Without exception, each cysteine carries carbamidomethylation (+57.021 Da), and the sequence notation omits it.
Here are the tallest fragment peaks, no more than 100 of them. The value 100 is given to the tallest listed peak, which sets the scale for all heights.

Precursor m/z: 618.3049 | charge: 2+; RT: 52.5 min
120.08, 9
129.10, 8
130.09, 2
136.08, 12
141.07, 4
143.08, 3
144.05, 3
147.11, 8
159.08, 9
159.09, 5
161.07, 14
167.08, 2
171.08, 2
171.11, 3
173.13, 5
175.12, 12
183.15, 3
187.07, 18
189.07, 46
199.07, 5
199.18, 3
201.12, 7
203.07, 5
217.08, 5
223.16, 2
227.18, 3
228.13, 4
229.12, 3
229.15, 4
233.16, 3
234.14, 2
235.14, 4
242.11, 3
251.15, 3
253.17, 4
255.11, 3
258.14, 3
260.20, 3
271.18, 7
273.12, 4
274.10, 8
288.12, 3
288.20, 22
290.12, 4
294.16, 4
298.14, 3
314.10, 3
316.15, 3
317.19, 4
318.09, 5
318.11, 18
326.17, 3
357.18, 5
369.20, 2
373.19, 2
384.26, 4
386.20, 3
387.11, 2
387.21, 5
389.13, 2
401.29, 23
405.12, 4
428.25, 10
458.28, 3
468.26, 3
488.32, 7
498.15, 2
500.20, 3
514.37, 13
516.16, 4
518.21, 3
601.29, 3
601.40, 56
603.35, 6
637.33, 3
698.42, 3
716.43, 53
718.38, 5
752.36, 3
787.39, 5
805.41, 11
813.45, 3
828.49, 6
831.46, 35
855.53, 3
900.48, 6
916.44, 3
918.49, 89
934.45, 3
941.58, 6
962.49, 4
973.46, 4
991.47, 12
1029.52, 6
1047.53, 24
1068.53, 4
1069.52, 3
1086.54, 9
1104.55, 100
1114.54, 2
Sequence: MGESDDSILRL [90%]
Formula: C50H86N14O20S | Error: +7.2 ppm | Share of listed intensity explained: 69% | Protein: Small ribosomal subunit protein eS21 (RPS21, P63220) | Precursor neutral mass: 1234.595 Da
Interpreted peaks:
m/z 159.08: internal GE-CO
m/z 161.07: a2
m/z 173.13: internal SI-CO
m/z 187.07: internal GE
m/z 189.07: b2
m/z 199.07: internal ES-H2O
m/z 199.18: internal IL-CO
m/z 201.12: internal SI
m/z 203.07: internal SD
m/z 217.08: internal ES
m/z 227.18: internal IL
m/z 271.18: y2-NH3
m/z 274.10: internal GES
m/z 288.20: y2
m/z 290.12: a3
m/z 298.14: internal DSI-H2O
m/z 316.15: internal DSI
m/z 318.09: internal SDD
m/z 318.11: b3
m/z 384.26: y3-NH3
m/z 389.13: internal GESD
m/z 401.29: y3
m/z 405.12: internal SDDS
m/z 514.37: y4
m/z 601.40: y5
m/z 698.42: y6-H2O
m/z 716.43: y6
m/z 813.45: y7-H2O
m/z 831.46: y7
m/z 900.48: y8-H2O
m/z 918.49: y8
m/z 1029.52: y9-H2O
m/z 1047.53: y9
m/z 1086.54: y10-H2O
m/z 1104.55: y10

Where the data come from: Organism(s): Homo sapiens. Conditions of this sample: clinical group: histologically normal; time: adult; material: monocytes; extract: basic reversed-phase peptide fractionation; method: basic reversed-phase fractionation, LTQ Orbitrap Elite; fraction: 16. Fragmentation: HCD.